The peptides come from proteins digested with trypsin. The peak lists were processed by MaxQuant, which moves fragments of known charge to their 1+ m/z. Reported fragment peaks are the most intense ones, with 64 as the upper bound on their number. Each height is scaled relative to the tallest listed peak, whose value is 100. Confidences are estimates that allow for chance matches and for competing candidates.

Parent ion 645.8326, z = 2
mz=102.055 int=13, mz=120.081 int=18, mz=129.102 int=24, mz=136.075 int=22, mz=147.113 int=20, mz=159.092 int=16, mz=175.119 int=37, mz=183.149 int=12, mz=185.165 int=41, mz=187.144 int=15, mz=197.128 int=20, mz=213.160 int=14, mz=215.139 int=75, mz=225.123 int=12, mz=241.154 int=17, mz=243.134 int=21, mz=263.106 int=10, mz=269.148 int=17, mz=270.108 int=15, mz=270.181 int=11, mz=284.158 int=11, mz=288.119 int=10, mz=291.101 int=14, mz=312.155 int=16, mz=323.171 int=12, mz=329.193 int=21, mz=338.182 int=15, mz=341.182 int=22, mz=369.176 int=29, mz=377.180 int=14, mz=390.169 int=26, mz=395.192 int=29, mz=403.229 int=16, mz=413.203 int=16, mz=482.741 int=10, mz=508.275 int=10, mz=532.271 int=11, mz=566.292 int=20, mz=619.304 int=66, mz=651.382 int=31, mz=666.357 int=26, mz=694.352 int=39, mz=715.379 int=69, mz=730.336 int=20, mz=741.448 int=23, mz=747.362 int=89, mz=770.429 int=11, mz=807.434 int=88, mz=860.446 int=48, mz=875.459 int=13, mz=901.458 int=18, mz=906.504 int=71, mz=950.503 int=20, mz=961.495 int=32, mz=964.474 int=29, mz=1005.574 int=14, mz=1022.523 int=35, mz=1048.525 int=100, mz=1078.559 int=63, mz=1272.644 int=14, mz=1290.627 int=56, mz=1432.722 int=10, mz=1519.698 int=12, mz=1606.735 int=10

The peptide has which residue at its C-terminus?
Residue: arginine (R).

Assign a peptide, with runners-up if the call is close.
ELSTLQSELDR [99%]

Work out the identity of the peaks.
102.06 (a1), 175.12 (y1), 215.14 (a2), 225.12 (b2-H2O), 243.13 (b2), 312.16 (b3-H2O), 403.23 (y3), 413.20 (b4-H2O), 532.27 (y4), 619.30 (y5), 730.34 (y6-NH3), 747.36 (y6), 860.45 (y7), 961.50 (y8), 1048.53 (y9)

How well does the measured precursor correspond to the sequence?
Taking 645.8304 as the calculated m/z, the error equals +3.4 ppm.

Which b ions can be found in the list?
b2.